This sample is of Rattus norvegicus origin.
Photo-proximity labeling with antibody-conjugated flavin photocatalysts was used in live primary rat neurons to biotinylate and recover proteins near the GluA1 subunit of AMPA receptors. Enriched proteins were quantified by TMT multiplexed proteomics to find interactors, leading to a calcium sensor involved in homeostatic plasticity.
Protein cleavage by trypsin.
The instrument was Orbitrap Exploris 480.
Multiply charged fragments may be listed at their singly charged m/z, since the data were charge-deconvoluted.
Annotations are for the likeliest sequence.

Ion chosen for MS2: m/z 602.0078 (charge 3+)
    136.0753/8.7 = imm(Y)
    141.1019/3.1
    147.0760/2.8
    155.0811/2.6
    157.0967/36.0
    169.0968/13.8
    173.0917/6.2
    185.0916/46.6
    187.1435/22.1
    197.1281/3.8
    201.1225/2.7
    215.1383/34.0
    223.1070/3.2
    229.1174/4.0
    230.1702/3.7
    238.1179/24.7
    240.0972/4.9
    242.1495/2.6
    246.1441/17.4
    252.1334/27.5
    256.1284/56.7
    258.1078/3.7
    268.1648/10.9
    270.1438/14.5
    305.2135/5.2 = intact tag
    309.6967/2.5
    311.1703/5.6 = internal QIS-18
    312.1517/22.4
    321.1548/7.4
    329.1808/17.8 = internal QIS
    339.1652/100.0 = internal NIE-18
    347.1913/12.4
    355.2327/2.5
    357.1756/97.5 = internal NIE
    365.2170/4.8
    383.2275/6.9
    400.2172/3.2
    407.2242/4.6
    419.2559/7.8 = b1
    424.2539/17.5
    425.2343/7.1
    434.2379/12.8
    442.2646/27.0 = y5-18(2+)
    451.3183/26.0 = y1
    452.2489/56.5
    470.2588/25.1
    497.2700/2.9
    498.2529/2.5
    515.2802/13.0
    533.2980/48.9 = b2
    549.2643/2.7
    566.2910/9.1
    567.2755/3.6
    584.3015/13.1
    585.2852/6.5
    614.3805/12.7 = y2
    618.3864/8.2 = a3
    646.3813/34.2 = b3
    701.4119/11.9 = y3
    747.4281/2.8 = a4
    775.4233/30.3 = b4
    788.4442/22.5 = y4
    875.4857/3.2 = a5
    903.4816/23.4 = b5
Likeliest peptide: (tmtpro)-NNIEQISSYK(tmtpro)
Reliability: almost certain
Modifications: a TMTpro tag on the N-terminus and a TMTpro tag on K10
Monoisotopic mass: 1803.0024 Da
Bonds covered: 9 of 9
Neutral mass: 1803.002 Da
Cleavage: one end was not made by the enzyme
Residues the ladder does not order: none